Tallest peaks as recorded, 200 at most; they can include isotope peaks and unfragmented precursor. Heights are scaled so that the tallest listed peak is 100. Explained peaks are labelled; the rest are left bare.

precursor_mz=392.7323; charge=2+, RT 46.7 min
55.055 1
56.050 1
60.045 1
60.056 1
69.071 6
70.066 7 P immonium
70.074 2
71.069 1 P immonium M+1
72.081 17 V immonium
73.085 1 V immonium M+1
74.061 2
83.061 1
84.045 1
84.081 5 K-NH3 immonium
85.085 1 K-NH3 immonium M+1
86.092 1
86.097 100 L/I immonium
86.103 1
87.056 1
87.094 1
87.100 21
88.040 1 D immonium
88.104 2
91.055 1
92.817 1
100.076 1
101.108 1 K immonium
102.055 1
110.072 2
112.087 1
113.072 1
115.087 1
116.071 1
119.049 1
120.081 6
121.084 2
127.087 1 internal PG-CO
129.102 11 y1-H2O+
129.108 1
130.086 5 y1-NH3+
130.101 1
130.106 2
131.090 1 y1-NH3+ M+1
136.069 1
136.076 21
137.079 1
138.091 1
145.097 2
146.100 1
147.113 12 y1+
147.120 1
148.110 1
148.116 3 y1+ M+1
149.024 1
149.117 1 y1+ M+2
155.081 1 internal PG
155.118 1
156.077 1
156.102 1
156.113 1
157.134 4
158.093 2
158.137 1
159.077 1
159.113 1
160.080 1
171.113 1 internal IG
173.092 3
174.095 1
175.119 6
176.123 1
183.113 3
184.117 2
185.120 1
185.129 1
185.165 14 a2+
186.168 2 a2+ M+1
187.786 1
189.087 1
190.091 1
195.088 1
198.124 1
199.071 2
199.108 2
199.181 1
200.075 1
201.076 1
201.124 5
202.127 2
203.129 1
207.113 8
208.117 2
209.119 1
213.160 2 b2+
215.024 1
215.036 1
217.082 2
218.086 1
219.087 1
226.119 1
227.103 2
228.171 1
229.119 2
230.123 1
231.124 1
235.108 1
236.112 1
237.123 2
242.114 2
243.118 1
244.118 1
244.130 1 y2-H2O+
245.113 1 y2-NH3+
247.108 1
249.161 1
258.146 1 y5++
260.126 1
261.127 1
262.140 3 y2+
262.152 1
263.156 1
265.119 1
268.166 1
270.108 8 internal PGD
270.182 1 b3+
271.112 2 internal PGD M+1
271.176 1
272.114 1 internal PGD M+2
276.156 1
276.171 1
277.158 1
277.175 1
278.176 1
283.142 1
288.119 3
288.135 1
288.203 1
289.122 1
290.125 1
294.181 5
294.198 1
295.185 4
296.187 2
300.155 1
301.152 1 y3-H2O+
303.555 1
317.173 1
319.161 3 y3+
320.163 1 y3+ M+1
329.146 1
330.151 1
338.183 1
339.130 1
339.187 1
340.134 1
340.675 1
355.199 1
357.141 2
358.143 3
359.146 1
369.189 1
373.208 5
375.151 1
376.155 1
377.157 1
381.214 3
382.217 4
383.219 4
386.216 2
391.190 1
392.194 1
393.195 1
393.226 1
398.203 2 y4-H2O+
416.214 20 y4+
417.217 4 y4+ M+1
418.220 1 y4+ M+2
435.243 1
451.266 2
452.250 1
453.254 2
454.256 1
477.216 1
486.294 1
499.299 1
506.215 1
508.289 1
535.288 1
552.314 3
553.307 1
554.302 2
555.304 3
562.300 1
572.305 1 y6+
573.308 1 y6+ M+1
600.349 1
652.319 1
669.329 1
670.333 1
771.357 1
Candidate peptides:
* VIGVPGDK | 99%
PTMs: none | Chemical formula: C35H61N9O11 | Precursor mass error: +1.3 ppm | Backbone bonds with an ion: 6 of 7

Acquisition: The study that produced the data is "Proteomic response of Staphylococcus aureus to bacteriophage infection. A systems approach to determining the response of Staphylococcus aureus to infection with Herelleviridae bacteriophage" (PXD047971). The sample was prepared from Staphylococcus aureus. Sample conditions: strain: SA191REV (sequence type 239); material: cells; medium: LB. The peptides result from digestion with trypsin. Measured on Q Exactive HF.